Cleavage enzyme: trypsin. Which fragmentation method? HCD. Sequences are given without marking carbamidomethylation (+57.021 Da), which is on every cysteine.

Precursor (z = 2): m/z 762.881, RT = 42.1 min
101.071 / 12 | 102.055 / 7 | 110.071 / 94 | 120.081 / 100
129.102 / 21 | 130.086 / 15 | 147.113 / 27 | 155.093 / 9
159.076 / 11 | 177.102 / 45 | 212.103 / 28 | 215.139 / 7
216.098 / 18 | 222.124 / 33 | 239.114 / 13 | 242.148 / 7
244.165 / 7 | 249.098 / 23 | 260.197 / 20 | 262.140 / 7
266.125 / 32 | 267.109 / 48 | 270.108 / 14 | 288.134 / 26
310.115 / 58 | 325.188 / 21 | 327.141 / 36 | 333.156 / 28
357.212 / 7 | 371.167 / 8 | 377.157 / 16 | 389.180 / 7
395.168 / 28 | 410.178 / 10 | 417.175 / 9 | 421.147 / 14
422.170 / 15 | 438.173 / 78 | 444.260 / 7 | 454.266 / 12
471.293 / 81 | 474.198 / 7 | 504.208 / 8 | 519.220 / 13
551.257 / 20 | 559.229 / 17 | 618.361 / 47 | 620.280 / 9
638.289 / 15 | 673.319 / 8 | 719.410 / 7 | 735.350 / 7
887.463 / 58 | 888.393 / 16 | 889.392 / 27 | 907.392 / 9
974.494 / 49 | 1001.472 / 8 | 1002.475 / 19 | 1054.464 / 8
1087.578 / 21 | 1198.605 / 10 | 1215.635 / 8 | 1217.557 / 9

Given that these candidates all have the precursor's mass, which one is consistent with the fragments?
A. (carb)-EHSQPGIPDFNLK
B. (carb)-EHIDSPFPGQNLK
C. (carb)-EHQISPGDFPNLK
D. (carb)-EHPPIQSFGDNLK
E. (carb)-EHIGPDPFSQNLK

Which one? C, (carb)-EHQISPGDFPNLK. Matches (b and y ions) = 4 for A, 4 for B, 14 for C, 4 for D and 4 for E.

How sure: high
Matched peaks: Q immonium at 101.07, E immonium at 102.06, H immonium at 110.07, F immonium at 120.08, y1-18 at 129.10, y1-17 at 130.09, y1 at 147.11, int. PN at 212.10, int. QI at 242.15, y2 at 260.20, int. HQ at 266.13, int. PGD at 270.11, b2 at 310.12, int. PNL at 325.19, y3-17 at 357.21, a3 at 410.18, int. PGDF at 417.18, b3-17 at 421.15, b3 at 438.17, y4-17 at 454.27, y4 at 471.29, int. DFPN at 474.20, b9-17^2 at 519.22, b4 at 551.26, y5 at 618.36, b5-18 at 620.28, b5 at 638.29, y8 at 887.46, b8 at 907.39, y9 at 974.49, b9 at 1054.46, y10 at 1087.58, y11-17 at 1198.61, y11 at 1215.64